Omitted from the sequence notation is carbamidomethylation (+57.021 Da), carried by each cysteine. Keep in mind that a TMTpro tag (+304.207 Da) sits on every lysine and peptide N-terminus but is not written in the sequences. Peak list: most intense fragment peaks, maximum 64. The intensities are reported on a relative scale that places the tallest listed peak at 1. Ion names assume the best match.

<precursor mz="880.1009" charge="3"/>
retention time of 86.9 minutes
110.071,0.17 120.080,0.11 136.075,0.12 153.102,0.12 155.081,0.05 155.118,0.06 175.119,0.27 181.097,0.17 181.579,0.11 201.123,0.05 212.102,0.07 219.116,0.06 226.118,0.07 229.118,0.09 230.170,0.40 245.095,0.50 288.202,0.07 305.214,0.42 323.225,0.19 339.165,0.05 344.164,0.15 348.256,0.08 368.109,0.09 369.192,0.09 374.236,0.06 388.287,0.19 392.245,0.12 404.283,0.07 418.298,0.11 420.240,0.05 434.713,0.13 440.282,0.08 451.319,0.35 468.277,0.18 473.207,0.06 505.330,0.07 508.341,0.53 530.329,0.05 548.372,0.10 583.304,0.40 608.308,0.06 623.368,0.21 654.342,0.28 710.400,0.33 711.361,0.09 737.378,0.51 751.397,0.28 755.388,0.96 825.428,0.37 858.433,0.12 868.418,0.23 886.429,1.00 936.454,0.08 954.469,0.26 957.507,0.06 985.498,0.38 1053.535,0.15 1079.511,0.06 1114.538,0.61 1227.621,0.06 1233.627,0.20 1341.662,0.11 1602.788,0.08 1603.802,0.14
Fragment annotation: 886.43 (b5), 755.39 (b4), 1114.54 (b7), 508.34 (y2), 737.38 (b4-H2O), 245.10 (int. PM[Oxidation]), 305.21 (cleaved tag), 583.30 (b2), 985.50 (b6), 825.43 (y5), 451.32 (y1), 710.40 (y4), 654.34 (b3), 954.47 (y6), 868.42 (b5-H2O), 623.37 (y3), 1233.63 (y9-CH4SO), 468.28 (b1), 1053.54 (y7), 344.16 (int. PM[Oxidation]V), 858.43 (a5), 136.08 (imm(Y)), 1341.66 (b9), 229.12 (int. VE), 440.28 (a1), 936.45 (y6-H2O), 212.10 (int. NP), 1227.62 (b8), 473.21 (int. PM[Oxidation]VE), 957.51 (a6), 201.12 (int. VE-CO)
Interpretation: YDATMVEINPM[Oxidation]VEDSDGK
Posterior probability: 0.99
Competing matches: none
Modified residues: oxidation on M11
Calculated monoisotopic mass: 2637.2799 Da
From protein: Succinate--CoA ligase [ADP-forming] subunit beta, mitochondrial (Sucla2, Q9Z2I9)
Residues: 250-267
Measured neutral mass: 2637.281 Da
Stretches of unproven order: P10-M11

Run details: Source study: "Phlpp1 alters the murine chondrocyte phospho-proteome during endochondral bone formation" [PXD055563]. Material from Mus musculus was analysed. Sample details: material: chondrocytes; extract: total protein (unenriched); fraction: 05. Cleaved with trypsin. Run on Orbitrap Fusion Lumos.